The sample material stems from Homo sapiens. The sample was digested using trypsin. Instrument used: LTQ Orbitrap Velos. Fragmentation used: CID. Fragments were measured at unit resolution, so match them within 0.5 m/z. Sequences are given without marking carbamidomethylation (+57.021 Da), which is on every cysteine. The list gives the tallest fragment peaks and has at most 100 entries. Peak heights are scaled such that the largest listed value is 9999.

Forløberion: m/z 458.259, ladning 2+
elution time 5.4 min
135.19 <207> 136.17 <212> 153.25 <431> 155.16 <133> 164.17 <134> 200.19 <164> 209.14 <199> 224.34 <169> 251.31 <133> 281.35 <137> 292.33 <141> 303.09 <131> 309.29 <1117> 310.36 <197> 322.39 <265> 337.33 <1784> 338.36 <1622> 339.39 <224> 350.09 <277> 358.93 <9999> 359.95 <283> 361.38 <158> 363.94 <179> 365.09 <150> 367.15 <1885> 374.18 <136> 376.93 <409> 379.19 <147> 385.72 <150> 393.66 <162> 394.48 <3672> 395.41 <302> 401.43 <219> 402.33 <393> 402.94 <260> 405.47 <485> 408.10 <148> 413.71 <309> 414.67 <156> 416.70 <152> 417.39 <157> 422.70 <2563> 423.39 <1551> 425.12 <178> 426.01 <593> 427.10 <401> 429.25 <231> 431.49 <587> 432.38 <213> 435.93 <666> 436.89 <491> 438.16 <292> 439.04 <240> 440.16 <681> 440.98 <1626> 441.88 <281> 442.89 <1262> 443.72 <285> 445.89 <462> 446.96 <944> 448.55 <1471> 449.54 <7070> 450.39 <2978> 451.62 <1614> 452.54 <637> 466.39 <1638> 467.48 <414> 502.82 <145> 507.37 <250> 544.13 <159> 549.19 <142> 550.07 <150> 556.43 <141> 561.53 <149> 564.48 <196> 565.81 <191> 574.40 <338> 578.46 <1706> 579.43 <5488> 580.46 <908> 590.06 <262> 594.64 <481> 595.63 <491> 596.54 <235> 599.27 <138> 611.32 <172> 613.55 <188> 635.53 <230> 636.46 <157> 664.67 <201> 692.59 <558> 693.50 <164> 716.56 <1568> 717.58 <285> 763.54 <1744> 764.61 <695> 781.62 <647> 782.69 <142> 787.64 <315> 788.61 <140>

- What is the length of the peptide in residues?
  Residues: 10.

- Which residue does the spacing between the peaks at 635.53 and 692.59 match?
  The gap amounts to 57.06; the matching residue is glycine (G) at residue mass 57.02.

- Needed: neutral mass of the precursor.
  With 1.00728 as the proton mass, (m/z − 1.00728) × 2 = 914.503 Da.

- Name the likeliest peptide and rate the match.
  AGAHLQGGAK[+6.0201] [firm, 99%]

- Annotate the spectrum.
  153.25: y1+, 338.36: y4+, 466.39: y5+, 579.43: y6+, 716.56: y7+, 358.93: y7++, 787.64: y8+, 394.48: y8++, 337.33: b4+, 578.46: b6+, 635.53: b7+, 692.59: b8+, 763.54: b9+, 309.29: a4+, 449.54: precursor-H2O++, 467.48: y5+ 13C, 580.46: y6+ 13C, 693.50: b8+ 13C, 717.58: y7+ 13C, 764.61: b9+ 13C, 788.61: y8+ 13C

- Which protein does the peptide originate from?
  Glyceraldehyde-3-phosphate dehydrogenase (GAPDH, P04406), residues 108 to 117.